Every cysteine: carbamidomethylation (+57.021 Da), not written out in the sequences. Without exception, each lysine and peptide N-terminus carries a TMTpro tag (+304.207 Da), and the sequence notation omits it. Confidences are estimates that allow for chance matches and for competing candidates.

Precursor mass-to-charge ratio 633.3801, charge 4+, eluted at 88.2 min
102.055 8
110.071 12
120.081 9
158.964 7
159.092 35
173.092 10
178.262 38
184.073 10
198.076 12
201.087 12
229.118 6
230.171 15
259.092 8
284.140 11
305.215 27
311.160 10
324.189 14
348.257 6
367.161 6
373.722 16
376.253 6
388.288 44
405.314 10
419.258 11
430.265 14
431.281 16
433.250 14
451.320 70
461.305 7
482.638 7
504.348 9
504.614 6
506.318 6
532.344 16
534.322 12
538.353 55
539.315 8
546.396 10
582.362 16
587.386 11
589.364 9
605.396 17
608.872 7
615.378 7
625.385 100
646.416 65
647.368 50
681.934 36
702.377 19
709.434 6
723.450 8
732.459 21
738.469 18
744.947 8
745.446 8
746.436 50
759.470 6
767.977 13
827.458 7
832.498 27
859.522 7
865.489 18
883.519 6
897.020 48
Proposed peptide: NIDVLKATAEEISSK
ID confidence: 0.99
Other contenders: n/a
Mods: only the fixed ones | Chemical formula: C93[13C]21H195N21[15N]6O35 | Theoretical neutral mass: 2529.4836 Da | Precursor error: +3.1 ppm | Bond coverage: 14 of 14 | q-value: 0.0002 | Protein: 2,4-dienoyl-CoA reductase [(3E)-enoyl-CoA-producing], mitochondrial (Decr1, Q9CQ62) | Location: 92-106 | Protein's organism: Mus musculus | Residues whose order the peaks leave open: none
Interpreted peaks:
| m/z | ion |
|---|---|
| 102.055 | imm(E) |
| 173.092 | int. AT |
| 201.087 | int. AE |
| 229.118 | int. ID |
| 259.092 | int. EE |
| 305.215 | intact tag |
| 419.258 | b1 |
| 451.320 | y1 |
| 504.348 | a2 |
| 532.344 | b2 |
| 538.353 | y2 |
| 546.396 | int. LK |
| 587.386 | int. KAT-H2O |
| 605.396 | int. KAT |
| 625.385 | y3 |
| 646.416 | b6²⁺ |
| 647.368 | b3 |
| 681.934 | b7²⁺ |
| 723.450 | b8-H2O²⁺ |
| 732.459 | b8²⁺ |
| 738.469 | y4 |
| 746.436 | b4 |
| 759.470 | b9-NH3²⁺ |
| 767.977 | b9²⁺ |
| 832.498 | b10²⁺ |
| 859.522 | b5 |
| 897.020 | b11²⁺ |

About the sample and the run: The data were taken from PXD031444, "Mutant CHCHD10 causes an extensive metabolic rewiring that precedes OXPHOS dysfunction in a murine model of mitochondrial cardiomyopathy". The sample comes from Mus musculus. Sample conditions: material: heart. Digestion was done with trypsin. Mass spectrometer Orbitrap Fusion Lumos, fragmentation HCD.